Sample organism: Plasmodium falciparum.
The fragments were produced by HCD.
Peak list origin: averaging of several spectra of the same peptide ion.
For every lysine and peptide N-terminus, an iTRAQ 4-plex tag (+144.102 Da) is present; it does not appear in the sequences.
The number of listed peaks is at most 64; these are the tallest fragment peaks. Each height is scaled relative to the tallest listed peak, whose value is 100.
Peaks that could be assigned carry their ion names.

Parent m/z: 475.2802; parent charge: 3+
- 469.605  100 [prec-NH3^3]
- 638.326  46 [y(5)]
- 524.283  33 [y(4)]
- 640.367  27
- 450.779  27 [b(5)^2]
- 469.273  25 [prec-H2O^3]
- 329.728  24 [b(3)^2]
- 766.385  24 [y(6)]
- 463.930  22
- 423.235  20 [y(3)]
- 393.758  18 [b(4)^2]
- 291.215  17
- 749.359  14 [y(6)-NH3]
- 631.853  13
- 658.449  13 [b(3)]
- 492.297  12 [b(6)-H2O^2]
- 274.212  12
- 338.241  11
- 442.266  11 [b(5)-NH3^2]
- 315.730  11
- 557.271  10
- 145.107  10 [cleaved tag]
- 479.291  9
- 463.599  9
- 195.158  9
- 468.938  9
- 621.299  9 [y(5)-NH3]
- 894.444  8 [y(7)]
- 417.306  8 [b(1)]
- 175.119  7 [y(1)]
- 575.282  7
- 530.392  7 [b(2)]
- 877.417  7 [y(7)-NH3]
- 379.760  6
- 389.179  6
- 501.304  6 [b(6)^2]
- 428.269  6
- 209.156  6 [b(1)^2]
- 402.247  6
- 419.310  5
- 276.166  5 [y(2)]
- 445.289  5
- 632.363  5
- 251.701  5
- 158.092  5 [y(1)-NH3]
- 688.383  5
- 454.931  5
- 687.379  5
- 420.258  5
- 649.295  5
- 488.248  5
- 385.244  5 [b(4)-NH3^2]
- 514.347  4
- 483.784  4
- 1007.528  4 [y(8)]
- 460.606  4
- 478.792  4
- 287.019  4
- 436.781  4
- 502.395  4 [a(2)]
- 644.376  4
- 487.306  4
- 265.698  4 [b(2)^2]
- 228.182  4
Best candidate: KIQQNTFTR
Posterior probability: 0.99
Monoisotopic mass: 1422.8187 Da
Share of listed intensity explained: 62%
Cleavages seen: 8 of 8